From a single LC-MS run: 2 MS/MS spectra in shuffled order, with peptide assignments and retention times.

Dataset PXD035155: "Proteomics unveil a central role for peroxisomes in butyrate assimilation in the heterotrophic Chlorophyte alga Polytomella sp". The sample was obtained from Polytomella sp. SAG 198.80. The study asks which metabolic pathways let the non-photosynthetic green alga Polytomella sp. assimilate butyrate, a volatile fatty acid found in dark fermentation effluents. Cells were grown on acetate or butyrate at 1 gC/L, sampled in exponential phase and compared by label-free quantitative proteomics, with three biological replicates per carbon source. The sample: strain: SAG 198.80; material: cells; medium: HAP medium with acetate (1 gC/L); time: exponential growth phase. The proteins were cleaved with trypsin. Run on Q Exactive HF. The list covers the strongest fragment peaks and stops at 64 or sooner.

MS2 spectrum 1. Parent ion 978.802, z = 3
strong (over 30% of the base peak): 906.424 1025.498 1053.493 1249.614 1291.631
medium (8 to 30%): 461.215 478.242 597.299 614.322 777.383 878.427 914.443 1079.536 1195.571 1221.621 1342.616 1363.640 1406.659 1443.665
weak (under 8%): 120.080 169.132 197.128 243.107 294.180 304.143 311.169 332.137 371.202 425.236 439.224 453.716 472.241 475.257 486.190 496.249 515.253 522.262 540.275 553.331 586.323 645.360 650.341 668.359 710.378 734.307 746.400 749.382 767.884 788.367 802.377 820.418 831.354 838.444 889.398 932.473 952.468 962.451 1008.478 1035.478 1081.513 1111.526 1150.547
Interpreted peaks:
y(2) +FK	294.180
y(3) +W[+15.9949]	496.249
y(4) +T	597.299
y(5) +I	710.378
y(6) +Q	838.444
y(7) +N	952.468
y(8) +E	1081.513
y(9) +N	1195.571
y(10) +F	1342.616
y(11) +T	1443.665
b(3) +RVD	371.202
b(5) +GS	515.253
b(6) +V	614.322
b(7) +Y	777.383
b(8) +E	906.424
b(8)++	453.716
b(9) +F	1053.493
b(10) +P	1150.547
b(11) +V	1249.614
b(12) +N	1363.640
y(3)-H2O	478.242
y(6)-H2O	820.418
b(2)-NH3++	120.080
b(8)-NH3	889.398
b(9)-H2O	1035.478
b(14)-NH3++	788.367
a(6)	586.323
a(8)	878.427
a(9)	1025.498
a(11)	1221.621
internal PV-CO	169.132
internal PV	197.128
internal NQ	243.107
internal PVN	311.169
internal PVNQ	439.224
internal NENQ	486.190
internal PVNQT	540.275
Suggested sequence: RVDGSVYEFPVNQTFNENQITW[+15.9949]FK
Assignment confidence: good
Other possibilities: none
RT: 46.9 min

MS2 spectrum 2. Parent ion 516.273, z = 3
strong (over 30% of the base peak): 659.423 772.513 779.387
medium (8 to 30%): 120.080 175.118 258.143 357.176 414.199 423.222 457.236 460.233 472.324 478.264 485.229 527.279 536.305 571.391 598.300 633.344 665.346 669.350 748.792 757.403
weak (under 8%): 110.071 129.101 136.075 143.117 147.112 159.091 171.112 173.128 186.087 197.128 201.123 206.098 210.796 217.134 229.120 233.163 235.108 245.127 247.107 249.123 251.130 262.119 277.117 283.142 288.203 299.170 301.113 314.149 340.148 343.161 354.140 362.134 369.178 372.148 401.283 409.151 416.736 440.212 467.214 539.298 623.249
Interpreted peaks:
y(1) +K	147.112
y(3) +FE	423.222
y(4) +I	536.305
y(5) +E	665.346
y(6) +N	779.387
b(4)	372.148
b(5) +I	485.229
b(7) +LA	669.350
y(1)-H2O	129.101
y(2)-H2O	258.143
b(4)-H2O	354.140
a(5)	457.236
internal GQI	299.170
internal N[+0.9840]GQ	301.113
internal VNE	343.161
internal NEI	357.176
immonium F	120.080
Suggested sequence: AN[+0.9840]GQILAVNEIFEK
Assignment confidence: good
Other possibilities: ANGQ[+0.9840]ILAVNEIFEK, speculative
RT: 44.2 min